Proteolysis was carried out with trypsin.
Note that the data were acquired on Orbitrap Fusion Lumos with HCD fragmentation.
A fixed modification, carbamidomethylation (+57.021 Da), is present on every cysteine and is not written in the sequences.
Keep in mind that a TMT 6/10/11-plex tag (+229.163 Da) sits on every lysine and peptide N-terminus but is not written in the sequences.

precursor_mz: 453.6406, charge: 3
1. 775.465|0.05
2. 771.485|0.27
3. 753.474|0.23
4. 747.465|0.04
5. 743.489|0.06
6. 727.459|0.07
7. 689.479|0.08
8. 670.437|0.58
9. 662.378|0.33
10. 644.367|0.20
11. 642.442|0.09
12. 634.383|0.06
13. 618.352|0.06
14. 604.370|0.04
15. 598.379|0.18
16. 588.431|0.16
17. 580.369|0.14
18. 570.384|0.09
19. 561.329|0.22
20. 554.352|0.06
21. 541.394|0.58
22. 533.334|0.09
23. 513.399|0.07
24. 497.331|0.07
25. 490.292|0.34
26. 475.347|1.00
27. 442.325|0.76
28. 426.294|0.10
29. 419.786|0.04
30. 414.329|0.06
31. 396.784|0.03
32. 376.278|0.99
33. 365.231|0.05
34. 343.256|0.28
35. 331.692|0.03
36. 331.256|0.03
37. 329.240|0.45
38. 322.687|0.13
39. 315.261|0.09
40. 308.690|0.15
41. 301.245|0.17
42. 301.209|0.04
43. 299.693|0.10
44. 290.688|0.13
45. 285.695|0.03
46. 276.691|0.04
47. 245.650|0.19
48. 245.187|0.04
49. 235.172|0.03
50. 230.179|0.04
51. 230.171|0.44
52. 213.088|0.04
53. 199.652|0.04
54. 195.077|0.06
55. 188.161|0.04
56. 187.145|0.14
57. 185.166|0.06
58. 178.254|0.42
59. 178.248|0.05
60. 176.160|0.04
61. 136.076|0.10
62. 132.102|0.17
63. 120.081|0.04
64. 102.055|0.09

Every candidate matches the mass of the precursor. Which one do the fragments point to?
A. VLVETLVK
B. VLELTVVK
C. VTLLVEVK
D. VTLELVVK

A, i.e. VLVETLVK. b and y ions matched in the spectrum: 9 for A, 4 for B, 3 for C and 3 for D.

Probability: 99%
Annotated peaks:
ion	m/z
y_2	475.35
y_1	376.28
b_2	442.33
b_3	541.39
b_4	670.44
b_1	329.24
tag ion	230.17
b_5	771.49
b_5-H2O	753.47
a_1	301.25
y_3	588.43
immonium E	102.06
a_4	642.44
y_4	689.48
a_3	513.40
a_5	743.49
a_2	414.33